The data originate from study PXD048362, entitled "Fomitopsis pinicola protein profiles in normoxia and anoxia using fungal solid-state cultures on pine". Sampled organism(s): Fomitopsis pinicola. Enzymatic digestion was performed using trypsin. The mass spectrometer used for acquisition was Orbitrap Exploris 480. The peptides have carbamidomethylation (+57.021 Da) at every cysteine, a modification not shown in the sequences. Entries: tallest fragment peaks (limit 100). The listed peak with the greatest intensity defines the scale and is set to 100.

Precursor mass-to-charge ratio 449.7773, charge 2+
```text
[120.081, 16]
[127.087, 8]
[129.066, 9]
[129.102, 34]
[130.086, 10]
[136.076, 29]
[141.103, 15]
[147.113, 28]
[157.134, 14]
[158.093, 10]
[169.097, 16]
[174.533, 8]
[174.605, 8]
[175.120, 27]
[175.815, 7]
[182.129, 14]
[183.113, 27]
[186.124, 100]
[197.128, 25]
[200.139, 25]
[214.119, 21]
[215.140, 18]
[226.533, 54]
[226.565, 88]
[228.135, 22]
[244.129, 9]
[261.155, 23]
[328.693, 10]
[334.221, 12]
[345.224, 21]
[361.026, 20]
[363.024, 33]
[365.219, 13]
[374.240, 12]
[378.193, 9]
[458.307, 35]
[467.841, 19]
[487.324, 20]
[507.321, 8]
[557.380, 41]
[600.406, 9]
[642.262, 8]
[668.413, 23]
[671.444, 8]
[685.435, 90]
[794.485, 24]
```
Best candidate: NVQVLGLR
Confidence: 0.98
Mass error: +0.5 ppm; Source protein: AMP-dependent synthetase/ligase domain-containing protein (FOMPIDRAFT_1021105, S8G738); Position in protein: 217-224
Labelled peaks: y1+ (175.120); y3+ (345.224); y4+ (458.307); y5+ (557.380); y6+ (685.435); b2+ (214.119); y1-NH3+ (158.093); y6-NH3+ (668.413); a2+ (186.124)
Further peaks fit a co-eluting peptide: QVALLLNK, 2+, precursor 449.79. Ions: y1+ (147.113); b2+ (228.135); y2+ (261.155); y3+ (374.240); y4+ (487.324); y5+ (600.406); y6+ (671.444)